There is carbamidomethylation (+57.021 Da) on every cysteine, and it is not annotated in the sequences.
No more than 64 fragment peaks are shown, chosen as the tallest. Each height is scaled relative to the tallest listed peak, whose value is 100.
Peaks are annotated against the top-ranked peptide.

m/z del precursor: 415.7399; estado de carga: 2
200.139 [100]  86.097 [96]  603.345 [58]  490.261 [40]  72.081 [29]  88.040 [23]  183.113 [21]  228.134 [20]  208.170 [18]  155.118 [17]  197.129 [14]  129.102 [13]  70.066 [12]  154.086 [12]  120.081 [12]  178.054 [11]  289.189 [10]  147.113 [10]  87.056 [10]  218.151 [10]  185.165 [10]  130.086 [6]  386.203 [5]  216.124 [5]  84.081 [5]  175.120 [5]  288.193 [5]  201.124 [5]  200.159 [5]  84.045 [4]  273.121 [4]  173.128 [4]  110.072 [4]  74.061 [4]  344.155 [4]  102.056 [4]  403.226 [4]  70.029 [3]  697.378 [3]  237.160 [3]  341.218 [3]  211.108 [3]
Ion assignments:
ion	m/z
y(1) +K	147.113
y(2) +A	218.151
y(3) +A	289.189
y(4) +N	403.226
y(5) +S	490.261
y(6) +L	603.345
b(2) +NL	228.134
b(3) +L	341.218
y(1)-18	129.102
y(1)-17	130.086
y(2)-17	201.124
y(4)-17	386.203
b(2)-17	211.108
a(1)	87.056
a(2)	200.139
int. SNA	273.121
int. SNAA	344.155
immonium K-17	84.081
immonium L/I	86.097
Proposed peptide: NLLSNAAK - very strong
Mods: none; Chemical formula: C35H63N11O12; Mass error: -0.6 ppm; Intensity explained: 64%; Organism: Amycolatopsis mediterranei; Precursor neutral mass: 829.465 Da; Order not fixed by the main ion series: N1-L2

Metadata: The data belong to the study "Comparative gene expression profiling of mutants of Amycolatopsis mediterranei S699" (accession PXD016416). Organism(s): Amycolatopsis mediterranei S699. Sample details: material: cells. Cleaved with trypsin. Measurements were performed with Q Exactive as the instrument.